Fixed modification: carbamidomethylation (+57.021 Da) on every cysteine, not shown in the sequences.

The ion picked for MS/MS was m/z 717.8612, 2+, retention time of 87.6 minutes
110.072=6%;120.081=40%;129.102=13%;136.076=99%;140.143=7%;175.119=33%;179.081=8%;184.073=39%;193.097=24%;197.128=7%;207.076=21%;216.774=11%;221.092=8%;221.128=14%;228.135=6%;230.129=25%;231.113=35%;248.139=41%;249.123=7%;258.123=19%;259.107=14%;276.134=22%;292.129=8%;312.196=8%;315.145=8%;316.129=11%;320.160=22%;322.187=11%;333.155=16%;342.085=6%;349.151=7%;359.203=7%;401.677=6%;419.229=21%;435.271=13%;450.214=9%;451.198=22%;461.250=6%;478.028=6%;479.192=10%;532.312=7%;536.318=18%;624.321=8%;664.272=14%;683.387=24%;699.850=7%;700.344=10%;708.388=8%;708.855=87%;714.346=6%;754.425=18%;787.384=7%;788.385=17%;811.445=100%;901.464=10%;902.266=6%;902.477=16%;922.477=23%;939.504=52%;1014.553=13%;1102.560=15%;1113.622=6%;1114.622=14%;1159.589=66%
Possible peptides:
1. QFGYQGAFTLFR (confidence 99%)
Molecular formula: C69H95N17O17 | Calculated monoisotopic mass: 1433.7092 Da | Precursor mass error: -0.9 ppm | Matched intensity: 71% | Bond coverage: 10 of 11 | Measured neutral mass: 1433.708 Da | Residues the ladder does not order: Q1-F2
Labelled peaks:
811.45	y(7)
136.08	immonium Y
708.86	p-H2O^2
1159.59	y(10)
939.50	y(8)
248.14	a(2)
120.08	immonium F
231.11	internal-FT-H2O
175.12	y(1)
193.10	internal-GY-CO
683.39	y(5)
922.48	y(8)-NH3
320.16	internal-AFT
276.13	b(2)
258.12	b(2)-H2O
536.32	y(4)
754.43	y(6)
333.16	b(3)
1102.56	y(9)
259.11	b(2)-NH3
221.13	internal-FT-CO
664.27	b(6)-NH3
435.27	y(3)
322.19	y(2)
316.13	b(3)-NH3
479.19	b(4)-NH3
292.13	internal-YQ
221.09	internal-GY
315.15	b(3)-H2O
249.12	internal-FT
349.15	internal-GYQ
461.25	y(8)-H2O^2

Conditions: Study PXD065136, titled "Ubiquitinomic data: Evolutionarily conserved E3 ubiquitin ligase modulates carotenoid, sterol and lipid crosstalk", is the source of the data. Sample species: Phaffia rhodozyma. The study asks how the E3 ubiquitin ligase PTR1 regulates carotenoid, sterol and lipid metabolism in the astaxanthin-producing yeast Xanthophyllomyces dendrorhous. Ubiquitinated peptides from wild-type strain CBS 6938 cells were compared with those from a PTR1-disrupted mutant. The enzyme used for digestion was trypsin. Instrument = Q Exactive HF-X; fragmentation = HCD.